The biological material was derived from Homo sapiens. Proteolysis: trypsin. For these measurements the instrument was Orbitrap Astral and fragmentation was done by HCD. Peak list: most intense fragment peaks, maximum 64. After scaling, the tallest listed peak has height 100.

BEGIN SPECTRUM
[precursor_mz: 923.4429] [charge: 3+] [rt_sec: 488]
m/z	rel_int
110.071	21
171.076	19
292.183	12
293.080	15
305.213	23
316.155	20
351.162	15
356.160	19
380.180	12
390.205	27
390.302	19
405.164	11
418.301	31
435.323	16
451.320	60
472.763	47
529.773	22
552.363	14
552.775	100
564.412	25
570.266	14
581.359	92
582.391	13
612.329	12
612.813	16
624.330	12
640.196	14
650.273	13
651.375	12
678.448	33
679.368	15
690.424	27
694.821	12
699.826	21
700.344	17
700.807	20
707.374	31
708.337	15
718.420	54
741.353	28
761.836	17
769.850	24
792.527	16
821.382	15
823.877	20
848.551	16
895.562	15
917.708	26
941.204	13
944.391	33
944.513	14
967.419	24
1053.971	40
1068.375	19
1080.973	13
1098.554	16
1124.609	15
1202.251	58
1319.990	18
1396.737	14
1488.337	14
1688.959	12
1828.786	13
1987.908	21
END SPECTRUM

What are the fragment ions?
- 110.07: imm. H
- 305.21: tag ion
- 390.30: a1
- 418.30: b1
- 451.32: y1
- 472.76: b5++
- 552.78: b6++
- 564.41: y2
- 581.36: b2
- 678.45: y3
- 690.42: a3
- 699.83: b8++
- 718.42: b3
- 823.88: y11-H2O++
- 848.55: y5
- 944.51: b5

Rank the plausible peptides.
(tmtpro)-LYHPEC(cam)FM(ox)C(cam)SDC(cam)GLNLK(tmtpro)
Estimated confidence: 99%

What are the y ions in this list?
y1, y2, y3 and y5.

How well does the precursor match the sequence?
Computed m/z 923.4435, giving -0.7 ppm error.